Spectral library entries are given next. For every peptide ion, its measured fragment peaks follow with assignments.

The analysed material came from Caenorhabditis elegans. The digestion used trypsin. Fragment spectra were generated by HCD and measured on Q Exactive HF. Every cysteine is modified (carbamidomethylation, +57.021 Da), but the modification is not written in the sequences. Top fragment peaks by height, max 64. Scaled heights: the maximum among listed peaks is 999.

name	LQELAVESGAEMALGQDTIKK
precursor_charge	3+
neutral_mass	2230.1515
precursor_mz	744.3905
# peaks
162.510 | 107,
171.113 | 116 internal AV,
215.140 | 164 internal TI,
216.098 | 132 internal SGA,
225.124 | 243 b2-NH3,
229.202 | 125,
231.113 | 114,
242.150 | 999 b2,
243.134 | 123 internal EL,
258.110 | 128 internal QE,
299.063 | 149,
300.061 | 177,
314.171 | 154 internal ELA,
354.165 | 437 b3-NH3,
360.029 | 160,
371.192 | 665 b3,
425.202 | 133,
724.877 | 121 y14^2+,
789.444 | 574 y7,
838.933 | 131 y16^2+,
867.421 | 141,
902.534 | 489 y8,
973.574 | 193 y9,
995.504 | 131 y19^2+,
996.504 | 200,
1104.617 | 239 y10,
1233.664 | 135 y11,
1304.695 | 149 y12,
1448.738 | 192 y14,
1577.791 | 166 y15
END
Confidence in the match: confident, 99%